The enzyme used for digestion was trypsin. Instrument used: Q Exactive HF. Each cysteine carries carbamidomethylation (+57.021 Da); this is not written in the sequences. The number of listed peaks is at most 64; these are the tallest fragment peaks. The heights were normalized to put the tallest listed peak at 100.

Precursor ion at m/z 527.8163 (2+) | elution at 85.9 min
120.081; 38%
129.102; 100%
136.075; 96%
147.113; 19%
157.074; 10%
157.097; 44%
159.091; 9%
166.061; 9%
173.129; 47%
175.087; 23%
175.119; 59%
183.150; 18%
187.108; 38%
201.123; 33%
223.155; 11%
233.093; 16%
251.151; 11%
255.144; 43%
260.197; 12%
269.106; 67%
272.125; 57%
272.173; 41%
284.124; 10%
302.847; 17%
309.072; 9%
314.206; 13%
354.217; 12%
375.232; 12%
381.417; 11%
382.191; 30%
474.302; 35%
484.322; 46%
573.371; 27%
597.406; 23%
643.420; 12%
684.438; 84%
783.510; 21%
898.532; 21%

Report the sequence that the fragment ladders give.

Precursor m/z = 527.8163, charge = 2+, neutral mass = 1053.618 Da.

y ladder, read from the C-terminal end, beginning with water plus a proton (19.018):
y1 175.119: +156.101 = R
y2 272.173: +97.054 = P
y4 484.322: +212.149 = a gap (could be L/I + V, in either order)
y5 597.406: +113.084 = L/I
y6 684.438: +87.032 = S
y7 783.510: +99.072 = V
y8 898.532: +115.022 = D
What remains between the final y ion and the whole peptide (MH+)? 156.09 = a gap (could be R, or G + V, in either order)

Reading from the N-terminal end, the b series starts at a proton (1.007):
b? 157.097: +156.090 = a gap (could be R, or G + V, in either order)
b? 272.125: +115.028 = D

So far the sequence reads [gap 156.090]DVSL[gap 212.149]PR, with masses in place of the unread parts. Each L may be isoleucine.

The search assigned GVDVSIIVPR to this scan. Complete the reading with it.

Gap 156.090 -> GV (156.090)
Gap 212.149 -> IV (212.152)
The peptide's calculated mass is 1053.618 Da.

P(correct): 99%
Explained peaks: 175.12 y1; 272.17 y2; 484.32 y4; 597.41 y5; 684.44 y6; 783.51 y7; 898.53 y8; 157.10 b2; 272.13 b3; 255.14 y2-NH3; 354.22 y3-NH3; 129.10 a2; 173.13 SI-CO internal; 187.11 VS internal; 201.12 SI internal; 314.21 SII internal